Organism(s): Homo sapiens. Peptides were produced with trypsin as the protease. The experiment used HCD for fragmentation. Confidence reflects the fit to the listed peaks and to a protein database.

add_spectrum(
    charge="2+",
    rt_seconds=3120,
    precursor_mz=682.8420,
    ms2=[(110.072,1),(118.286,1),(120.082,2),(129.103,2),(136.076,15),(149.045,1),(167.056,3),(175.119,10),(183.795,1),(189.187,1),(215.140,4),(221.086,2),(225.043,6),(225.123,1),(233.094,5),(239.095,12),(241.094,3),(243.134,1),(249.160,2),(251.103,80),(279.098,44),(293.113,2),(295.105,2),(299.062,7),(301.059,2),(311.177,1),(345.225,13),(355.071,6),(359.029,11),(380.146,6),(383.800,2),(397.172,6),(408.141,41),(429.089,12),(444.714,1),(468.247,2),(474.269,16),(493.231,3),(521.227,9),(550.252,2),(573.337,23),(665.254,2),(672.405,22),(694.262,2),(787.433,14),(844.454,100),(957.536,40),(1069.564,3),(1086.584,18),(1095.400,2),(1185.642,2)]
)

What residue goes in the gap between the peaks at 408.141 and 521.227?
That is a gap of 113.086, so it matches leucine or isoleucine (L/I) (residue mass 113.084).

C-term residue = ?
Arginine (R).

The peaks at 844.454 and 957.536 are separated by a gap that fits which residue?
The step is 113.082; leucine or isoleucine (L/I) has residue mass 113.084 and matches it.

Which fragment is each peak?
y1 = 175.119, y3 = 345.225, y4 = 474.269, y5 = 573.337, y6 = 672.405, y7 = 787.433, y8 = 844.454, y9 = 957.536, y10 = 1086.584, b2 = 279.098, b3 = 408.141, b4 = 521.227, y10-NH3 = 1069.564, a2 = 251.103, a3 = 380.146, a4 = 493.231, int EL-CO = 215.140, int EL-H2O = 225.123, int EL = 243.134, int YE = 293.113, imm(Y) = 136.076

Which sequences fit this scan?
* N[+0.9840]YELGDVVEAVR (99%)

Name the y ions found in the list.
y1, y3, y4, y5, y6, y7, y8, y9 and y10.

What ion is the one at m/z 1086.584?
That peak, m/z 1086.584, is y10: the last 10 residues (ELGDVVEAVR), charge 1+.

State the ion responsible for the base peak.
mz=844.454; ion=y8; description=the last 8 residues (GDVVEAVR), charge 1+

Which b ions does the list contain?
b2, b3 and b4.